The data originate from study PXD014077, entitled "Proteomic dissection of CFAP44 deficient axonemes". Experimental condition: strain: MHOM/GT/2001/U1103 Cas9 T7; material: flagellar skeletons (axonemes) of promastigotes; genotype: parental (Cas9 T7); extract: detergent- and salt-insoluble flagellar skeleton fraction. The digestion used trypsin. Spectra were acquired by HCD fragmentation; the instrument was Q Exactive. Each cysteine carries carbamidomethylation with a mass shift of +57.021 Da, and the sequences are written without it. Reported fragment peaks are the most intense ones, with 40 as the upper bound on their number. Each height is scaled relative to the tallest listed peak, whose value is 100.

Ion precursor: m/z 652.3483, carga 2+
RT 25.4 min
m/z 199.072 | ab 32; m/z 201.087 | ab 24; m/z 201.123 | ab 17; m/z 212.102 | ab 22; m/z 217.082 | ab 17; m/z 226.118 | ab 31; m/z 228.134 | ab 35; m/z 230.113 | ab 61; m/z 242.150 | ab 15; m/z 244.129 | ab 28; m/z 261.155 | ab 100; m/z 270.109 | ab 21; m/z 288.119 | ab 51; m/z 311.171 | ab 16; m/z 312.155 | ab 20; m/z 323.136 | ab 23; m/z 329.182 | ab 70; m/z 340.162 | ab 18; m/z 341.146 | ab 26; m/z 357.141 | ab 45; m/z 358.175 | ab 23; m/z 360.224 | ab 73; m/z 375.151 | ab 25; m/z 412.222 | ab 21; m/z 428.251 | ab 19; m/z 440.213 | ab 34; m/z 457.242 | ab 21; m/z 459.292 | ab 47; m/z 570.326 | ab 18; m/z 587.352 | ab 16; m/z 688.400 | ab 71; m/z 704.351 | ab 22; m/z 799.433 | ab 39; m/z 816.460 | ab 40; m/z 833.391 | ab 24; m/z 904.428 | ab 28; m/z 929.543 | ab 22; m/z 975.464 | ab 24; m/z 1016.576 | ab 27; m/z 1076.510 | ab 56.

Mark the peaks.
y2 +NK at 261.16, y3 +V at 360.22, y4 +V at 459.29, y5 +Q at 587.35, y6 +T at 688.40, y7 +Q at 816.46, y8 +L at 929.54, y9 +S at 1016.58, b3 +SAE at 288.12, b4 +S at 375.15, y2-NH3 at 244.13, y5-NH3 at 570.33, y7-NH3 at 799.43, b3-H2O at 270.11, b4-H2O at 357.14, ES-H2O internal at 199.07, AE internal at 201.09, SL internal at 201.12, QT-H2O internal at 212.10, ES internal at 217.08, QT internal at 230.11, LQ internal at 242.15, QTQ-H2O internal at 340.16, QTQ internal at 358.18, TQVV internal at 428.25, QTQV internal at 457.24

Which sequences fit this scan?
#1 SAESLQTQVVNK	99%
Apparently also in the isolation window: VQTAAEQAAAMGR, 2+, precursor 652.32. Ions: b2 at 228.13, b3 at 329.18, y7 at 704.35, y8 at 833.39, y9 at 904.43, y10 at 975.46, y11 at 1076.51